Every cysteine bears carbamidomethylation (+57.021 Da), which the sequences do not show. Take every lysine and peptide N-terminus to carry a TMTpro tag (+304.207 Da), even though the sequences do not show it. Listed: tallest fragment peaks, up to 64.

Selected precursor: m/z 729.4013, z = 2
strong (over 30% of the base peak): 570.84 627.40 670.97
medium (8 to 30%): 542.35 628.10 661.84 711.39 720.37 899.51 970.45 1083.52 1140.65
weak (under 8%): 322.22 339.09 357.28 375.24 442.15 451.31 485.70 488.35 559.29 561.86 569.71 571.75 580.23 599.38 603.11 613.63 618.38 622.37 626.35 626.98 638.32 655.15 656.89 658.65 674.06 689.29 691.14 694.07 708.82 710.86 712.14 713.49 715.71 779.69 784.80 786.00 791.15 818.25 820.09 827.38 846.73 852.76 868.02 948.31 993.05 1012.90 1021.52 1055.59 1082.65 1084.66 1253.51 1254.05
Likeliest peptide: GYTSWAIGLSV 0.99
PTMs: only the fixed ones
Chemical formula: C62[13C]7H105N13[15N]2O19
Calculated mass: 1456.7887 Da
Explained intensity: 20%
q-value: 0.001
Neutral mass: 1456.788 Da
Order not fixed by the main ion series: G1-W5, S10-V11
Annotation: y4 at 375.24 | y5 at 488.35 | y6 at 559.29 | b5 at 899.51 | b6 at 970.45 | b7 at 1083.52 | b8 at 1140.65 | b9 at 1253.51 | y4-H2O at 357.28 | parent-H2O^2+ at 720.37 | b7 13C at 1084.66

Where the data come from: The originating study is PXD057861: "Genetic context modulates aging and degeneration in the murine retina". Sample source (organism): Mus musculus. Experimental condition: material: retina; mixed conditions: nine mouse strains at 4, 12 and 18 months, both sexes, plus pooled carrier channel. Protein digestion was performed with trypsin. The instrument was Orbitrap Eclipse, and the fragmentation method was CID. The fragment scans are low resolution (about ±0.5 m/z).